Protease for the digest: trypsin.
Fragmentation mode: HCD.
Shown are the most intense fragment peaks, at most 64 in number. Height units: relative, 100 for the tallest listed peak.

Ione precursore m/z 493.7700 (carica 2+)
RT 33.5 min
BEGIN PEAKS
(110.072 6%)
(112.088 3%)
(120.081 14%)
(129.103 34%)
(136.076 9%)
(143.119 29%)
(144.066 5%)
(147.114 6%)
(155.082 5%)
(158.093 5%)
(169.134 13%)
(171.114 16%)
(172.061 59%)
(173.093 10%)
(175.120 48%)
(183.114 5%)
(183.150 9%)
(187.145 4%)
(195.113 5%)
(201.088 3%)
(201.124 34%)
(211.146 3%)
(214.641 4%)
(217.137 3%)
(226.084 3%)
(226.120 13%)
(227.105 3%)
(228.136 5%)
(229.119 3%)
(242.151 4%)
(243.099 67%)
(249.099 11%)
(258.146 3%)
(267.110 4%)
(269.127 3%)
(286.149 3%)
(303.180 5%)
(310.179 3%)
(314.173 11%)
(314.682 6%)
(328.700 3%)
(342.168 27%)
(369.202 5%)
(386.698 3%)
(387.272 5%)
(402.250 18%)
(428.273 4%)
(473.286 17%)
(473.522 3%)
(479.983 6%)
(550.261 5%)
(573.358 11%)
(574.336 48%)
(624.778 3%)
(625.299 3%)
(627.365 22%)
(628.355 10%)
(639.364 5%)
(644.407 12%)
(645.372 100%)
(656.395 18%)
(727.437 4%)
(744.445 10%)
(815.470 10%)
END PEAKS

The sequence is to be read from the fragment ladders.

The precursor at m/z 493.7700 with charge 2+ has a neutral mass of 985.525 Da.

y ions, from the C-terminus, starting at water plus a proton (19.018):
y1 175.120: +156.102 = R
y2 303.180: +128.060 = Q
y3 402.250: +99.070 = V
y4 473.286: +71.036 = A
y5 574.336: +101.050 = T
y6 645.372: +71.036 = A
y7 744.445: +99.073 = V
y8 815.470: +71.025 = A
How far from the last y ion to MH+? 171.06 = a gap consistent with G + N

The b ions, taken from the N-terminus, build up from a proton (1.007):
b? 172.061: +171.054 = a gap consistent with G + N
b? 243.099: +71.038 = A
b? 342.168: +99.069 = V

These steps get as far as [gap 171.054]AVATAVQR, leaving the gaps open.

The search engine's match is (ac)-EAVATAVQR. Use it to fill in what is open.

171.054 = (ac)-E (calculated 171.053)
The whole peptide comes to 985.519 Da, against 985.525 measured.

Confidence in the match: near certain, 99%
Annotation:
* 112.088 = immonium R-NH3
* 143.119 = internal-AV-CO
* 144.066 = a_1
* 155.082 = internal-AT-H2O
* 158.093 = y_1-NH3
* 171.114 = internal-AV
* 172.061 = b_1
* 173.093 = internal-AT
* 175.120 = y_1
* 228.136 = internal-VQ
* 242.151 = internal-AVA
* 243.099 = b_2
* 286.149 = y_2-NH3
* 303.180 = y_2
* 314.173 = a_3
* 342.168 = b_3
* 402.250 = y_3
* 473.286 = y_4
* 574.336 = y_5
* 627.365 = y_6-H2O
* 645.372 = y_6
* 744.445 = y_7
* 815.470 = y_8